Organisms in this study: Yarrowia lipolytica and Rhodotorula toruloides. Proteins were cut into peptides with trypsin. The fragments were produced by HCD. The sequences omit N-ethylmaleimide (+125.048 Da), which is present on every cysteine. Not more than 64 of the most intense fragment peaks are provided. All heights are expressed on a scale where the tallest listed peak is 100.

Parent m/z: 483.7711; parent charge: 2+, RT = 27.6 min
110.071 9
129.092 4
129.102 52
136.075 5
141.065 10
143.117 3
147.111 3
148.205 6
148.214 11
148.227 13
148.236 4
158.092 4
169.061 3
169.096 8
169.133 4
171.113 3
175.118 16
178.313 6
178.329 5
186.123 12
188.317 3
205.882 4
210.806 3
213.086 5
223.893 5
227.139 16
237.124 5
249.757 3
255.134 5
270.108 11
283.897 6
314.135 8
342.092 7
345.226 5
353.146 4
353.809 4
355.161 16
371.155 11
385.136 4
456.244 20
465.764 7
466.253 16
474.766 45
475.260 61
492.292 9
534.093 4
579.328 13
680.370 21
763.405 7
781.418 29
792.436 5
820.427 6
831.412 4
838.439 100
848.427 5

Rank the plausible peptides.
  KGTTSFGLR (prob. 99%)

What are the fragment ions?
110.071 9 none
129.092 4 none
129.102 52 none
136.075 5 none
141.065 10 none
143.117 3 internal GL-CO
147.111 3 none
148.205 6 none
148.214 11 none
148.227 13 none
148.236 4 none
158.092 4 y1-NH3+
169.061 3 none
169.096 8 b2-NH3+
169.133 4 none
171.113 3 internal GL
175.118 16 y1+
178.313 6 none
178.329 5 none
186.123 12 b2+
188.317 3 none
205.882 4 none
210.806 3 none
213.086 5 none
223.893 5 none
227.139 16 none
237.124 5 none
249.757 3 none
255.134 5 none
270.108 11 none
283.897 6 none
314.135 8 none
342.092 7 none
345.226 5 y3+
353.146 4 none
353.809 4 none
355.161 16 none
371.155 11 none
385.136 4 none
456.244 20 none
465.764 7 none
466.253 16 none
474.766 45 precursor-H2O++
475.260 61 none
492.292 9 y4+
534.093 4 none
579.328 13 y5+
680.370 21 y6+
763.405 7 y7-H2O+
781.418 29 y7+
792.436 5 none
820.427 6 y8-H2O+
831.412 4 none
838.439 100 y8+
848.427 5 none

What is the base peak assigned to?
m/z 838.439: y8+, the last 8 residues (GTTSFGLR), charge 1+.

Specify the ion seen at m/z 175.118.
At m/z 175.118 the ion is y1+, which denotes the last residue (R), charge 1+.

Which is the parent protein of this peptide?
Ribosomal protein L37 (FGENESH: predicted gene_1.338, A0A0K3C732, Rhodotorula toruloides), residues 7 to 15 (other genes whose proteins hold it: 1).